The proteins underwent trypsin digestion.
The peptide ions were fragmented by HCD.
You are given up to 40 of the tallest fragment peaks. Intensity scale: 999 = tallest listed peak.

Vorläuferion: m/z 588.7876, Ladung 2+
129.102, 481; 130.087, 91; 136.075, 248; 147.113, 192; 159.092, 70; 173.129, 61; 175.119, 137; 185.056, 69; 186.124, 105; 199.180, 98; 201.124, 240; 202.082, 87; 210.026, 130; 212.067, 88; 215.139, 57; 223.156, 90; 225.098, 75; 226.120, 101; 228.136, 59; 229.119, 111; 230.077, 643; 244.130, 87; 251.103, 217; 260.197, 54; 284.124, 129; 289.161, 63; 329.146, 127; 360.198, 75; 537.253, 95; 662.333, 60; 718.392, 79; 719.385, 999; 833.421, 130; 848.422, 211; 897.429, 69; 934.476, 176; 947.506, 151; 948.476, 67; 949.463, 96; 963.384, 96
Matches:
  DNVEPSFVNR (confidence 99%)
Modified residues: none
Molecular formula: C50H77N15O18
Calculated mass: 1175.5571 Da
Mass error: +3.0 ppm
Bond coverage: 5 of 9
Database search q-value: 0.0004
Precursor neutral mass: 1175.561 Da
Explained peaks:
* 175.119 = y1
* 201.124 = internal-VE-CO
* 202.082 = a2
* 212.067 = b2-H2O
* 229.119 = internal-VE
* 230.077 = b2
* 289.161 = y2
* 329.146 = b3
* 360.198 = y6 2+
* 719.385 = y6
* 848.422 = y7